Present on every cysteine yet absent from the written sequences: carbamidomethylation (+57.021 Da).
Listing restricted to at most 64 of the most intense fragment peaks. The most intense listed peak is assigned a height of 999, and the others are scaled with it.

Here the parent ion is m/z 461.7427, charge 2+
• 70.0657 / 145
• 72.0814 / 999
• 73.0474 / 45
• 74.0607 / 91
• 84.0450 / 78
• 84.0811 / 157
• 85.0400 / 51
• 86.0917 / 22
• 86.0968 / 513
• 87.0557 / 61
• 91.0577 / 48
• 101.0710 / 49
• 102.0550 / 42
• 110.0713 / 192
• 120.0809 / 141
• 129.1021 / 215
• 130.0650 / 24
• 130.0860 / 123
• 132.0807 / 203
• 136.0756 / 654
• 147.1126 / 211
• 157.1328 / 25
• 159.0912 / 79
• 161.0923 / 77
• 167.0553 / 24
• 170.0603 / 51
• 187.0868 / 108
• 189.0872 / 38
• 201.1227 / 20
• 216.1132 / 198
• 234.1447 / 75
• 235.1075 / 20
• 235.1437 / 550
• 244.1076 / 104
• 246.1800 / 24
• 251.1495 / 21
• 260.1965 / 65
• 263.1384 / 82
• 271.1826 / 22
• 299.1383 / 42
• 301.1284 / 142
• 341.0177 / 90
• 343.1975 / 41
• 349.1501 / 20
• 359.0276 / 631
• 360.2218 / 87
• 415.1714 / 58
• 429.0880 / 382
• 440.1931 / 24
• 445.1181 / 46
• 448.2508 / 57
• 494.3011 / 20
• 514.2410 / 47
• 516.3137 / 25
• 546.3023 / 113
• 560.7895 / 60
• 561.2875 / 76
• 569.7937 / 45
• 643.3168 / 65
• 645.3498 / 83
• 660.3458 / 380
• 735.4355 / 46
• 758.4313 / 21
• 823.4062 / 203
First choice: VYNWNVK - firm
Modifications: none
Monoisotopic mass: 921.4709 Da
Intensity explained: 51%
Bonds covered: 6 of 6
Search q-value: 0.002
Precursor neutral mass: 921.471 Da
Stretches of unproven order: none
What each peak is: 147.11 [y1], 246.18 [y2], 360.22 [y3], 546.30 [y4], 660.35 [y5], 823.41 [y6], 263.14 [b2], 129.10 [y1-H2O], 130.09 [y1-NH3], 343.20 [y3-NH3], 643.32 [y5-NH3], 235.14 [a2], 301.13 [int. NW], 415.17 [int. NWN], 514.24 [int. NWNV], 72.08 [immonium V], 84.08 [immonium K-NH3], 87.06 [immonium N], 136.08 [immonium Y], 159.09 [immonium W]

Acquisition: Sample conditions: material: salivary glands (mature females); extract: soluble protein, trypsin digest. Proteolytic enzyme: trypsin. Instrument | Q Exactive Plus.